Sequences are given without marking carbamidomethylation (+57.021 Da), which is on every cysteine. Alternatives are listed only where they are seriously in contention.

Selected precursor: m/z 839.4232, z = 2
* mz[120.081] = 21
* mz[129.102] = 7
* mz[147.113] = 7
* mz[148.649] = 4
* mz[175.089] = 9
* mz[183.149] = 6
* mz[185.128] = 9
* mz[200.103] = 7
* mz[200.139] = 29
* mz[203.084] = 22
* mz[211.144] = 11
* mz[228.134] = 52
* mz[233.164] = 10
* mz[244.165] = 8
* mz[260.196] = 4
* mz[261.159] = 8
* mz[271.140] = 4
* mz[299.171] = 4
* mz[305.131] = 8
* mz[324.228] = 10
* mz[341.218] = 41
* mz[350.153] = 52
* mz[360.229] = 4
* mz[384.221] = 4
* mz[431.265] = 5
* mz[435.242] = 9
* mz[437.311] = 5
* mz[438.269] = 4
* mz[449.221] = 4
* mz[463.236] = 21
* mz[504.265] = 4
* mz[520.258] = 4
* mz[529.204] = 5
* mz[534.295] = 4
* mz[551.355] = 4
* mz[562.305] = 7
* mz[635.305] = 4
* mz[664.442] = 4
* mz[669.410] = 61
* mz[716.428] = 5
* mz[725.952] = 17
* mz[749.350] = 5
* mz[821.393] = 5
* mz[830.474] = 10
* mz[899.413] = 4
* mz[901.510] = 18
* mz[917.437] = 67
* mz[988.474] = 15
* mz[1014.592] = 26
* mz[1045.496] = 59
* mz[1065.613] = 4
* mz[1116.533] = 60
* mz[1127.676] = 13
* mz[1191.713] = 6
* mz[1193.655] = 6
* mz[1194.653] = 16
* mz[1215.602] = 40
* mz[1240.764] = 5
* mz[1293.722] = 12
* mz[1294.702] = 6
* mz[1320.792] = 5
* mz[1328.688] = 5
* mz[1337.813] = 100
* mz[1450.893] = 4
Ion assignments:
147.113 y1 +K
260.196 y2 +L
504.265 y4 +DE
635.305 y5 +M
749.350 y6 +N
917.437 y8 +PA
988.474 y9 +A
1045.496 y10 +G
1116.533 y11 +A
1215.602 y12 +V
1328.688 y13 +I
203.084 b2 +AM
350.153 b3 +F
463.236 b4 +I
562.305 b5 +V
129.102 y1-H2O
175.089 a2
435.242 a4
200.103 internal AGA
233.164 internal FI-CO
261.159 internal FI
299.171 internal VAGA
360.229 internal FIV
431.265 internal FIVA
529.204 internal PANMD
120.081 imm(F)
Leading candidate: AMFIVAGAPANMDELK
Estimated confidence: near certain, 99%
Alternative assignments: none close
Mods: none
Monoisotopic mass: 1676.8266 Da
Precursor mass error: +3.1 ppm
Cleavages seen: 12 of 15
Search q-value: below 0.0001
Species: Bacteroides intestinalis
Precursor neutral mass: 1676.832 Da
Order not shown by the fragments: A1-M2, P9-A10, D13-E14
Another precursor seems to contribute: NLLPLIIANGGVDKIK, charge 2, m/z 839.52; its peaks: b2 228.134, b3 341.218, b4 438.269, b5 551.355, b6 664.442, y7 716.428, y8 830.474, y9 901.510, y10 1014.592, y11 1127.676, y12 1240.764, y13 1337.813, y14 1450.893

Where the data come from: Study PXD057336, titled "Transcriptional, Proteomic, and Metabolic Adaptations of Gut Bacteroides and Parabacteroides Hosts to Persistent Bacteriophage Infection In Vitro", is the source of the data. Proteolytic enzyme: trypsin. The fragmentation method was HCD, and the measurements were made on Orbitrap Exploris 480.